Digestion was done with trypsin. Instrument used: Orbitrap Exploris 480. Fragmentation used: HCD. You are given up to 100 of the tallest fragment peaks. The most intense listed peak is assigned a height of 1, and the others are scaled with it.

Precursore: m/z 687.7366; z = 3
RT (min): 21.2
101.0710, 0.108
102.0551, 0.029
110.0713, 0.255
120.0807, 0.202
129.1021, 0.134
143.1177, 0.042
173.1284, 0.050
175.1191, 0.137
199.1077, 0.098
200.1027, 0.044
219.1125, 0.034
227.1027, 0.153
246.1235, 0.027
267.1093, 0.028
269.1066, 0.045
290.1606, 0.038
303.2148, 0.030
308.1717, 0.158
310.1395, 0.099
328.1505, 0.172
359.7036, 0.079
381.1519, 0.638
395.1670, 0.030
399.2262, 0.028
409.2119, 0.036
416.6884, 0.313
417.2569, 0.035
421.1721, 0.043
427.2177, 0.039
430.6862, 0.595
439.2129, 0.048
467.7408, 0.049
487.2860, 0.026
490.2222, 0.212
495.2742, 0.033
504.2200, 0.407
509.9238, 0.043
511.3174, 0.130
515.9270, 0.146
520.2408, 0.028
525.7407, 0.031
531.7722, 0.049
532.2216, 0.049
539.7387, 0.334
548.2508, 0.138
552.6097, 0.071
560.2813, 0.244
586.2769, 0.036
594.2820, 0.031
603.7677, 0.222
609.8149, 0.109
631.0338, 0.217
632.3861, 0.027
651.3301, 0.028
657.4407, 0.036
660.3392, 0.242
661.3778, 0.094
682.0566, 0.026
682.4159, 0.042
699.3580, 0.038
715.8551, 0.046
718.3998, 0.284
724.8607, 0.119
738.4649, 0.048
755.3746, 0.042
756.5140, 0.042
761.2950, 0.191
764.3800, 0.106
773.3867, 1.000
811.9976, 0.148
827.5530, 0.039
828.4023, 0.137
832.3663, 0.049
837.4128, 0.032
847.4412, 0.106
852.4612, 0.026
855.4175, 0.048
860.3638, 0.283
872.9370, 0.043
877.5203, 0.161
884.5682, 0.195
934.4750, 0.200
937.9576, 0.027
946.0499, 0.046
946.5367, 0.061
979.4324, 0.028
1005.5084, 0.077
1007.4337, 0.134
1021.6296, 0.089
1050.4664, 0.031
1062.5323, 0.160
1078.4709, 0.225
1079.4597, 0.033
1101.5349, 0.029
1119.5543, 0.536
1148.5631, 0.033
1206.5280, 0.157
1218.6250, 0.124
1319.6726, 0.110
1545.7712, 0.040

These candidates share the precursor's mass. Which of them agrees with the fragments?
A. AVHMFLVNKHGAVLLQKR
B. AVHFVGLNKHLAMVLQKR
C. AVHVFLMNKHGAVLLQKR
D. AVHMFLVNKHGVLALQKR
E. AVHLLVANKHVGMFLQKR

Choose A, AVHMFLVNKHGAVLLQKR. Matched b and y fragment ions: 17 for A, 5 for B, 12 for C, 15 for D and 5 for E.

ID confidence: 99%
Ion assignments: 175.1191 [y1 +R], 303.2148 [y2 +K], 657.4407 [y5 +LLQ], 756.5140 [y6 +V], 827.5530 [y7 +A], 884.5682 [y8 +G], 1021.6296 [y9 +H], 511.3174 [y9^2], 632.3861 [y11^2 +NK], 738.4649 [y13^2 +LV], 811.9976 [y14^2 +F], 877.5203 [y15^2 +M], 946.0499 [y16^2 +H], 631.0338 [y16^3], 308.1717 [b3 +AVH], 439.2129 [b4 +M], 586.2769 [b5 +F], 699.3580 [b6 +L], 290.1606 [b3-H2O], 143.1177 [a2], 682.0566 [p-NH3^3], 101.0710 [imm Q], 110.0713 [imm H], 120.0807 [imm F]
Further peaks fit a co-eluting peptide: HEQHGGDVFAQPETVGGASEGPFNKR (4+, m/z 688.58): 267.1093 [b2], 395.1670 [b3], 417.2569 [y3], 661.3778 [y5], 718.3998 [y6], 761.2950 [b7], 847.4412 [y7], 860.3638 [b8], 934.4750 [y8], 1005.5084 [y9], 1007.4337 [b9], 1062.5323 [y10], 1078.4709 [b10], 1119.5543 [y11], 1206.5280 [b11], 1218.6250 [y12], 1319.6726 [y13], 1545.7712 [y15]